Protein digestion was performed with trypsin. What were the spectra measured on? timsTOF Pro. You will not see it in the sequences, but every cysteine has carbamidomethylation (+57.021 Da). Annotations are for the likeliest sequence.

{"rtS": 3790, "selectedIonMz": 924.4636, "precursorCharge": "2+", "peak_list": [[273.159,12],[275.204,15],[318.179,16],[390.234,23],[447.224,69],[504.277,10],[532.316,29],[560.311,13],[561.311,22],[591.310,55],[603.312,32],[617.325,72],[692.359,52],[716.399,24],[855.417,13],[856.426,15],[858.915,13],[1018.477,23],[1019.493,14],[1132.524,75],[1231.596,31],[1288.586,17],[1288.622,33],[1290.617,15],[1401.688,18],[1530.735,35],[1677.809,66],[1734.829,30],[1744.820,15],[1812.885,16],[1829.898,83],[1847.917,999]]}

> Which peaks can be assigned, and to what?
m/z 275.20: y2
m/z 318.18: b3
m/z 390.23: y3
m/z 447.22: b4
m/z 504.28: y4
m/z 532.32: a5
m/z 560.31: b5
m/z 591.31: y5
m/z 617.33: b6
m/z 692.36: y6
m/z 716.40: b7
m/z 855.42: y7
m/z 858.92: y15-H2O++
m/z 1018.48: y8
m/z 1132.52: y9
m/z 1231.60: y10
m/z 1288.62: y11
m/z 1401.69: y12
m/z 1530.74: y13
m/z 1677.81: y14
m/z 1734.83: y15
m/z 1847.92: prec

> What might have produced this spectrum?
{"IGFELGVNYYTSNDKK": "very strong"}

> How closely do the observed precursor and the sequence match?
Using the theoretical m/z of 924.4623, one obtains an error of +1.4 ppm.

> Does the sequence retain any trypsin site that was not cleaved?
The chain stayed uncut after K15, which makes 1.

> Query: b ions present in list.
b3, b4, b5, b6 and b7.

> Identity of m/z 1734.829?
The peak at m/z 1734.829 is the ion y15, which here means the last 15 residues (GFELGVNYYTSNDKK), charge 1+.